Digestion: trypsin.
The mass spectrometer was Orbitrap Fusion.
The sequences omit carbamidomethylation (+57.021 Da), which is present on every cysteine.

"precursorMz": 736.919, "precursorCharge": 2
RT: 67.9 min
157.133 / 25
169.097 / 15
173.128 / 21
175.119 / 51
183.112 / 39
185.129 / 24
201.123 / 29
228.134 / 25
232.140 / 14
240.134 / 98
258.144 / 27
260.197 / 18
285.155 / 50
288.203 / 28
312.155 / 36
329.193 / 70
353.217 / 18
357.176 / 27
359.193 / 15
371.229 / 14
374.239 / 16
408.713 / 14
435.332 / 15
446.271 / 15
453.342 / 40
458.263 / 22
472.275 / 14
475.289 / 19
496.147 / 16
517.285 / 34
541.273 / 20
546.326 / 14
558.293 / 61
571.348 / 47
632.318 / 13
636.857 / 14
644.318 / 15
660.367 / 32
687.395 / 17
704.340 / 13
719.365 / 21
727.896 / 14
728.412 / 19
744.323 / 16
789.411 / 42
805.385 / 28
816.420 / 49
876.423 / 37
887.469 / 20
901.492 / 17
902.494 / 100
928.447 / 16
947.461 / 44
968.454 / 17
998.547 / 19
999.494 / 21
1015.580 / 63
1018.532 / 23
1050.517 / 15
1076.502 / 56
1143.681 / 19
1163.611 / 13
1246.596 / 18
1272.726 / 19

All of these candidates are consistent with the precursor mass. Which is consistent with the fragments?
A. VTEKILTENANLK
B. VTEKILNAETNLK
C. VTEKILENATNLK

C; VTEKILENATNLK. Count of matched b and y ions: 12 for A, 14 for B and 16 for C.

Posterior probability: 99%
Annotation:
260.20 y2
374.24 y3
475.29 y4
546.33 y5
660.37 y6
789.41 y7
902.49 y8
1015.58 y9
1143.68 y10
1272.73 y11
636.86 y11²⁺
687.40 y12²⁺
201.12 b2
458.26 b4
571.35 b5
998.55 b9
183.11 b2-H2O
312.16 b3-H2O
173.13 a2
728.41 precursor-NH3²⁺
353.22 internal EKI-H2O
357.18 internal LEN
359.19 internal TEK
371.23 internal EKI
472.28 internal TEKI
Looks chimeric with: MSPAAQTETKLYAPSADTVAR/3 at m/z 736.70, with y1 175.12, y4 446.27, y7 719.37, y8 816.42, y10 1050.52, y11 1163.61